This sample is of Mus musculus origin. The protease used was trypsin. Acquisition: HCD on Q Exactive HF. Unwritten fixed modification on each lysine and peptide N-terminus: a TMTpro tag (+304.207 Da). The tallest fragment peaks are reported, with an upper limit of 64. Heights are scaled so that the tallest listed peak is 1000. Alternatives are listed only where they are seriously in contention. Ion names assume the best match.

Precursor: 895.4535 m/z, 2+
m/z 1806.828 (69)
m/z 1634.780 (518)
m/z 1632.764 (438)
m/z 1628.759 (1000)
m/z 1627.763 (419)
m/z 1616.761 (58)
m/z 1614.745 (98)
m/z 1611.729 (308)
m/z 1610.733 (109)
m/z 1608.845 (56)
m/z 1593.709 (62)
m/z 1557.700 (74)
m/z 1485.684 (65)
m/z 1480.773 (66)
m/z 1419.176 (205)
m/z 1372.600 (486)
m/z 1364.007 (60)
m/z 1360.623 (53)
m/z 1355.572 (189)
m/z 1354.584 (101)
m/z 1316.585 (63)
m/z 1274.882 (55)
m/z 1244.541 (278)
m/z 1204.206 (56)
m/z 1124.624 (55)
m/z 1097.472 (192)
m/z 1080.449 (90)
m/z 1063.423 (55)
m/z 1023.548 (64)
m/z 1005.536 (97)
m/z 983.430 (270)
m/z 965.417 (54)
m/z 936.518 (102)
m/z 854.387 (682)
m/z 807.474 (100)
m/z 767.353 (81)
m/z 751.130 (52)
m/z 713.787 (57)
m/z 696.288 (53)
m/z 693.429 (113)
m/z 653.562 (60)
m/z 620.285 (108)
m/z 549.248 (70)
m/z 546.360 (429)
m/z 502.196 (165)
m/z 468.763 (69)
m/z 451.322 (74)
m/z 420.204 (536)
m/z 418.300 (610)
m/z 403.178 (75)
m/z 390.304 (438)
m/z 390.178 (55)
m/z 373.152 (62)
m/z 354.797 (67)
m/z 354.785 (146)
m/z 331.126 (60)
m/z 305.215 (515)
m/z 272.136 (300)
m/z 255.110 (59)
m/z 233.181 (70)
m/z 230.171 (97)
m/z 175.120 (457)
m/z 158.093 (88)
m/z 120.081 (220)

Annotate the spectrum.
175.12 = y1 +R, 420.20 = y3 +MN, 549.25 = y4 +E, 620.29 = y5 +A, 767.35 = y6 +F, 854.39 = y7 +S, 983.43 = y8 +E, 1097.47 = y9 +N, 1244.54 = y10 +F, 1372.60 = y11 +Q, 418.30 = b1 +I, 546.36 = b2 +Q, 693.43 = b3 +F, 807.47 = b4 +N, 936.52 = b5 +E, 1023.55 = b6 +S, 158.09 = y1-NH3, 272.14 = y2-NH3, 403.18 = y3-NH3, 965.42 = y8-H2O, 1080.45 = y9-NH3, 1354.58 = y11-H2O, 1355.57 = y11-NH3, 1005.54 = b6-H2O, 390.30 = a1, 331.13 = internal-NES, 390.18 = internal-QFN, 120.08 = imm. F, 305.22 = whole tag

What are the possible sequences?
- IQFNESFAEMNR [high, 99%]

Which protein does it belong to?
Cytochrome c oxidase subunit 4 isoform 1, mitochondrial (Cox4i1, P19783), residues 84 to 95.

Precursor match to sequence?
Taking 895.4468 as the calculated m/z, the error equals +7.5 ppm.

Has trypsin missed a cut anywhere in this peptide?
None were missed.

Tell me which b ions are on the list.
b1, b2, b3, b4, b5 and b6.